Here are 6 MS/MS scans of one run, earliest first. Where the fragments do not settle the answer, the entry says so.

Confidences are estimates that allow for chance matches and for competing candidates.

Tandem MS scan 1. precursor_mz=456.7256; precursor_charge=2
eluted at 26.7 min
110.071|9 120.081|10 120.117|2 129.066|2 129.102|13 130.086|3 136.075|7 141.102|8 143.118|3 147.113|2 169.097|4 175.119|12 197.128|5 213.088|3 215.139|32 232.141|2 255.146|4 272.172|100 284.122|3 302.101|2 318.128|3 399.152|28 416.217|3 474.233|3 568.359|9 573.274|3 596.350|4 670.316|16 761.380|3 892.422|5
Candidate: EIPADDPR, 0.70
Measured neutral mass: 911.437 Da
Explained peaks:
- 141.102: int(PA-CO)
- 169.097: int(PA)
- 175.119: y1
- 213.088: int(DP)
- 215.139: a2
- 255.146: y2-NH3
- 272.172: y2
- 284.122: int(PAD)
- 302.101: int(ADD)
- 399.152: int(PADD)
- 573.274: y5
- 670.316: y6

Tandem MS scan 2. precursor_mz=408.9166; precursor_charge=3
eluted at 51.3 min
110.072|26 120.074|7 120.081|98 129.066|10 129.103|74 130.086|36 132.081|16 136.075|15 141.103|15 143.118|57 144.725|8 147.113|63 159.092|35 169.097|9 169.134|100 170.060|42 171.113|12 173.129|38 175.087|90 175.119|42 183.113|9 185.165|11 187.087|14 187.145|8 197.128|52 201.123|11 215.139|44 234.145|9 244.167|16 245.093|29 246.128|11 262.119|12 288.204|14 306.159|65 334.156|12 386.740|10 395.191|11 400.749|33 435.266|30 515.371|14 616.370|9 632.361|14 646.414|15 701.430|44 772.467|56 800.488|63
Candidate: EILPAGEVIKR, 0.75
Measured neutral mass: 1223.728 Da
Explained peaks:
- 175.119: y1
- 215.139: a2
- 386.740: y7^2
- 435.266: y8^2
- 515.371: y4
- 701.430: y6
- 772.467: y7

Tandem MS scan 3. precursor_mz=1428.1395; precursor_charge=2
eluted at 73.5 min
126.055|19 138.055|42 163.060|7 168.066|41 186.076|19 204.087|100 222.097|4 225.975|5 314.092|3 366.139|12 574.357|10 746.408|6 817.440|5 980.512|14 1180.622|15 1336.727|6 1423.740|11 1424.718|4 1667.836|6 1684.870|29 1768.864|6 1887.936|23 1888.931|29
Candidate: unknown
Measured neutral mass: 2854.264 Da

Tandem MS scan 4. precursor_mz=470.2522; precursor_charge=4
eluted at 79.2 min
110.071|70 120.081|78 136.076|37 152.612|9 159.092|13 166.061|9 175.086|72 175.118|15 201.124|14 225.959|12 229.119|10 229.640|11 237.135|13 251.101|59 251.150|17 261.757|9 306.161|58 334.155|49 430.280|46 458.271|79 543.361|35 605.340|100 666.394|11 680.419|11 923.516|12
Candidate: DYIHVVDLADGHIAALR, 0.90
Modified residues: none | Molecular formula: C84H132N24O25 | Share of listed intensity explained: 34% | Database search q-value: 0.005 | Measured neutral mass: 1876.980 Da
Explained peaks:
- 110.071: imm(H)
- 136.076: imm(Y)
- 175.118: y1
- 251.101: a2
- 430.280: y4
- 543.361: y5
- 680.419: y6
- 923.516: y9

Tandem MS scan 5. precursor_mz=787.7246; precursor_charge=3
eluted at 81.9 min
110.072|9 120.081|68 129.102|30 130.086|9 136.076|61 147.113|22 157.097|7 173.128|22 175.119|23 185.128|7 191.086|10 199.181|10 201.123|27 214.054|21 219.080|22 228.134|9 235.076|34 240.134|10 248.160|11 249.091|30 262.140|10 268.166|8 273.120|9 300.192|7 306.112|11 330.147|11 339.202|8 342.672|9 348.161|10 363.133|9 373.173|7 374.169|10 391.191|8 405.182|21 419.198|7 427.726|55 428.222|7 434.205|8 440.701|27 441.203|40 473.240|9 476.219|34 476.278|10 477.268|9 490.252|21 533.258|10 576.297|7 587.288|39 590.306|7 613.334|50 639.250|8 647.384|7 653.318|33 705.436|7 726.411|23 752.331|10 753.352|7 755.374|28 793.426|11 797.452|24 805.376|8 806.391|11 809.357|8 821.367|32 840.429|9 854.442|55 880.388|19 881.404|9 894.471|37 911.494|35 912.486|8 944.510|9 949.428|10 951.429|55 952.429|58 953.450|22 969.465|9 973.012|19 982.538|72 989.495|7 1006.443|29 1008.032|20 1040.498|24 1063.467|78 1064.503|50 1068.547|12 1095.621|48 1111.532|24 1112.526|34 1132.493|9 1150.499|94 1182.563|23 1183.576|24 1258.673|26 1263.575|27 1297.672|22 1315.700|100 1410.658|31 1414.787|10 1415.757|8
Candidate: unassigned
Measured neutral mass: 2360.152 Da
A peptide near this m/z would explain some peaks: TM(ox)PAAVPAVVFLSGGQSEEEATR/3 at m/z 788.39, with y1 175.119, b2 249.091, b6 587.288, b8 755.374, y7 821.367, b9 854.442, y8 949.428, y9 1006.443, y10 1063.467, y11 1150.499, y12 1263.575, y13 1410.658

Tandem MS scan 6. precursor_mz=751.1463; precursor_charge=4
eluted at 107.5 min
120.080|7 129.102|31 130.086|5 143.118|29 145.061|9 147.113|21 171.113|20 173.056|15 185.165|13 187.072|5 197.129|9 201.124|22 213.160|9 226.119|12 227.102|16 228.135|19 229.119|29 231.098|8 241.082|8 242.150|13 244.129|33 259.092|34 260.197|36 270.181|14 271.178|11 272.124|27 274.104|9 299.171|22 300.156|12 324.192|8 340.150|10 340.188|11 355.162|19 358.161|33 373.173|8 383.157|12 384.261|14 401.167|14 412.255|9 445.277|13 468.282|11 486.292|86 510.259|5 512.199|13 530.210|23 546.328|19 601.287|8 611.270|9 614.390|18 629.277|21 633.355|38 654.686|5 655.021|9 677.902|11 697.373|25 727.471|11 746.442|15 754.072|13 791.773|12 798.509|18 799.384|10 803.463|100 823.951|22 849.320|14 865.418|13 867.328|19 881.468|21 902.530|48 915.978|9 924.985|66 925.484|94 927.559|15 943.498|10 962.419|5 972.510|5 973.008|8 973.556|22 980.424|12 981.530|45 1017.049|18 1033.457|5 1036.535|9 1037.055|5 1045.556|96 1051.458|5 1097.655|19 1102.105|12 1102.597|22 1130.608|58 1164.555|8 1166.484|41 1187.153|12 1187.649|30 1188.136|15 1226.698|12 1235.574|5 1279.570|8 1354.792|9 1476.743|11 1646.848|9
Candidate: not identified
Measured neutral mass: 3000.556 Da
A peptide near this m/z would explain some peaks: SGETEDTFIADLAVGLSTGQIK/3 at m/z 751.38, with b2 145.061, y1 147.113, y2 260.197, b3 274.104, y4 445.277, y5 546.328, y6 633.355, y7 746.442, y8 803.463, y9 902.530, b9 980.424, b10 1051.458, b11 1166.484, b12 1279.570

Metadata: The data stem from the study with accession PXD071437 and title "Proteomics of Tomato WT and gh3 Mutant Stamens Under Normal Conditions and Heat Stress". The sample originates from Solanum lycopersicum. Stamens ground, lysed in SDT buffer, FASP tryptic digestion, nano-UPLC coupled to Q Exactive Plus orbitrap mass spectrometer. Sample conditions: strain: Micro-Tom; material: stamens from 10 mm floral buds. The enzyme used for digestion was trypsin.